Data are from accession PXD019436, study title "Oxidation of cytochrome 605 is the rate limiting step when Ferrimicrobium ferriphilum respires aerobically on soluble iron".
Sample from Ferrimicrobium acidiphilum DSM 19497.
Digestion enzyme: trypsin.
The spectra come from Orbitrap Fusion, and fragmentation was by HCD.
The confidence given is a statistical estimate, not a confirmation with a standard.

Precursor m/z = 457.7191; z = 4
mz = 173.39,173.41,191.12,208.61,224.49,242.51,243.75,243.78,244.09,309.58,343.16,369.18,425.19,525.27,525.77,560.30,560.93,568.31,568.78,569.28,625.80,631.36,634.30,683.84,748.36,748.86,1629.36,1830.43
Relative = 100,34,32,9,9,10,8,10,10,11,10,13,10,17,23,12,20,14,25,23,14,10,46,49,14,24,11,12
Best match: FANEVMSHSGHANLSAR (90%)
Precursor mass error: -0.5 ppm
Matched intensity: 43%
Organism: Ferrimicrobium acidiphilum
Precursor neutral mass: 1826.847 Da
Termini: one end was not made by the enzyme
Residues whose order the peaks leave open: A2-N3, H8-H11, A12-R17
Assignments: y13++ at 683.84 | y12++ at 634.30 | a2 at 191.12 | y11++ at 568.78 | y14++ 13C at 748.86 | y16+++ at 560.93 | y10++ at 525.27 | y14++ at 748.36 | y6 at 631.36 | internal NEV at 343.16